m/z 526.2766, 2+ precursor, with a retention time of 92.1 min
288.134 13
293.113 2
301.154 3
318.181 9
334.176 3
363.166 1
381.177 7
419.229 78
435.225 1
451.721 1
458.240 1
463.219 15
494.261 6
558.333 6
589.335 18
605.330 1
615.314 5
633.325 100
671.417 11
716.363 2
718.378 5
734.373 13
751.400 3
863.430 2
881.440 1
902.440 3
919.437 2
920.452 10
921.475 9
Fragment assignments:
m/z 633.325: b6
m/z 419.229: y3
m/z 589.335: y5
m/z 463.219: b4
m/z 734.373: b7
m/z 288.134: TW internal
m/z 920.452: b8
m/z 318.181: y2
m/z 718.378: y6
m/z 615.314: b6-H2O
m/z 902.440: b8-H2O
m/z 334.176: b3
m/z 863.430: y7-H2O
m/z 716.363: b7-H2O
m/z 293.113: YE internal
m/z 881.440: y7
m/z 435.225: a4
m/z 458.240: GLTW internal
m/z 605.330: a6
Match: GLYEGLTWL, firm, 99%
PTMs: none
Precursor mass error: +0.0 ppm
Cleavages seen: 6 of 8
Protein: ADP-ribosylation factor 6 (ARF6, P62330)
Protein positions: 161-169
Organism: Homo sapiens
Precursor neutral mass: 1050.539 Da
Order taken from the database: G1-L2, G5-L6

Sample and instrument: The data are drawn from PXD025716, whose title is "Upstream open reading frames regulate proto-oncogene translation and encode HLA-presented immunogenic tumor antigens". Derived from Homo sapiens. Conditions of this sample: material: CD34-enriched hematopoietic progenitor cells from mobilized blood; clinical group: benign (no hematological malignancy); extract: HLA class I peptides (W6/32 immunoaffinity); method: nano-LC-MS/MS, Orbitrap Fusion Lumos, CID, positive. The peptides were not produced by a protease digestion step. Precursor fragmentation: CID.